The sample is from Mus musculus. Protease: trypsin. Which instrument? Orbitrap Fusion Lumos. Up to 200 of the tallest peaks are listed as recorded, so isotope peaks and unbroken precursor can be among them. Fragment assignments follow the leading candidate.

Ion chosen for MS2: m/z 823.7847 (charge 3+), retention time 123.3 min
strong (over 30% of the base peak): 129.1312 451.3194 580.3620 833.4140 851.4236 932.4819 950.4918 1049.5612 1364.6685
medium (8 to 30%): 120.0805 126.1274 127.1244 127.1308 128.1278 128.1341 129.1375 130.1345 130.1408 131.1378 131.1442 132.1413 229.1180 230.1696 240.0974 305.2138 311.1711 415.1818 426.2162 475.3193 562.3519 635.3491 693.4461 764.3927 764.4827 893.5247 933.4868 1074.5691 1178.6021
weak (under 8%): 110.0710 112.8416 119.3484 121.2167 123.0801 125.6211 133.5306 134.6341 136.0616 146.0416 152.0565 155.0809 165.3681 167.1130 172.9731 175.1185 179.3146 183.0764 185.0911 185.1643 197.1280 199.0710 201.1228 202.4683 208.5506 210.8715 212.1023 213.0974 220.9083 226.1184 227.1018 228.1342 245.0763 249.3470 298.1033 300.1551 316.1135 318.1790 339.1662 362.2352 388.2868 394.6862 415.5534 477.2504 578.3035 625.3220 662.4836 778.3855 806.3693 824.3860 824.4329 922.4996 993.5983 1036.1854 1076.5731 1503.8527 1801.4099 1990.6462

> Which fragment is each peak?
reporter ion at 126.13 | reporter ion at 127.12 | reporter ion at 127.13 | reporter ion at 128.13 | reporter ion at 128.13 | reporter ion at 129.13 | reporter ion at 129.14 | reporter ion at 130.13 | reporter ion at 130.14 | reporter ion at 131.14 | reporter ion at 131.14 | reporter ion at 132.14 | int VE-CO at 201.12 | int VE at 229.12 | int EAD-H2O at 298.10 | int VEA at 300.16 | intact tag at 305.21 | int EAD at 316.11 | b(1) at 362.24 | int VEAD at 415.18 | y(1) at 451.32 | b(2) at 475.32 | y(2)-H2O at 562.35 | y(2) at 580.36 | b(3) at 635.35 | y(3) at 693.45 | b(4) at 764.39 | y(4) at 764.48 | b(5)-H2O at 833.41 | b(5) at 851.42 | y(5) at 893.52 | a(6) at 922.50 | b(6)-H2O at 932.48 | b(6)-H2O iso1 at 933.49 | b(6) at 950.49 | b(7) at 1049.56 | b(8) at 1178.60 | b(10) at 1364.67

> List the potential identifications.
[TMTpro]-GLC[Carbamidomethyl]ESVVEADLVEALEK[TMTpro]
Chance of being right: 99%
Could also be: n/a

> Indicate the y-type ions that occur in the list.
y1, y2, y3, y4 and y5.

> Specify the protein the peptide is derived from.
Heterogeneous nuclear ribonucleoprotein L-like (Hnrnpll, Q921F4), residues 131 to 147.